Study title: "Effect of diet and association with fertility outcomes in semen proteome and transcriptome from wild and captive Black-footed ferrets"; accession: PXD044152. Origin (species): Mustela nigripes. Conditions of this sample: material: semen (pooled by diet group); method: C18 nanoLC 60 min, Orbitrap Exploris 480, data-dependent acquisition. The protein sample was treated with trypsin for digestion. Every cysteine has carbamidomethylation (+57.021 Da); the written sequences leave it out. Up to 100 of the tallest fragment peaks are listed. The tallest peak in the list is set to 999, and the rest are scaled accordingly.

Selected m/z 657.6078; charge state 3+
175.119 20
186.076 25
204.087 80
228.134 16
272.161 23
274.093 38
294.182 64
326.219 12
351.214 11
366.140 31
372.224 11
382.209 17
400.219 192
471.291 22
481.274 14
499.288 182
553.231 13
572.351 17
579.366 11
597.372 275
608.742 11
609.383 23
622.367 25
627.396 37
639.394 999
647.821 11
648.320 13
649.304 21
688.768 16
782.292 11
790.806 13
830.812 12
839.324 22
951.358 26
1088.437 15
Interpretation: PPNHCETDHQCVSDFK (80%)
Precursor neutral mass: 1969.802 Da
Interpreted peaks: y2 = 294.182 | b8 = 951.358 | b9 = 1088.437 | b10++ = 608.742 | b11++ = 688.768 | b14++ = 839.324 | b14-NH3++ = 830.812